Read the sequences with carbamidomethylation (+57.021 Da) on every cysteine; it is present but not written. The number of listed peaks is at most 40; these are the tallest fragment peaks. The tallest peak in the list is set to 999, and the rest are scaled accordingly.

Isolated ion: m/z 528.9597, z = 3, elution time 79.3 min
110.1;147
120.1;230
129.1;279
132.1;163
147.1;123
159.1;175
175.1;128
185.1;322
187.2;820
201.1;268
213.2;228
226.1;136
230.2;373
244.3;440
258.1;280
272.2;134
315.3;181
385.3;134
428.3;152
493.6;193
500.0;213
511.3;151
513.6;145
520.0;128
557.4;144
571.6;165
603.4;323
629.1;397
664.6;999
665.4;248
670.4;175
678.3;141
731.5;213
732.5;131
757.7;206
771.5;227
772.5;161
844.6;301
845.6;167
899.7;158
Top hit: AWADLEKTLELAPK (high)
Mods: none
Monoisotopic mass: 1583.8559 Da
Mass error: +0.9 ppm
Matched intensity: 45%
Cleavages seen: 11 of 13
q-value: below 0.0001
Species: Toxoplasma gondii
Peak assignments:
| m/z | ion |
|---|---|
| 147.1 | y1 |
| 244.3 | y2 |
| 315.3 | y3 |
| 428.3 | y4 |
| 670.4 | y6 |
| 771.5 | y7 |
| 899.7 | y8 |
| 571.6 | y10++ |
| 629.1 | y11++ |
| 664.6 | y12++ |
| 757.7 | y13++ |
| 258.1 | b2 |
| 226.1 | y2-H2O |
| 230.2 | a2 |
| 557.4 | y5 or b5 |
| 159.1 | imm W |

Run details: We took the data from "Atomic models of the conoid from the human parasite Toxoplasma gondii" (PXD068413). Sample: Toxoplasma gondii. Digested with trypsin. Note that the instrument was Orbitrap Eclipse. The fragment scans are low resolution (about ±0.5 m/z).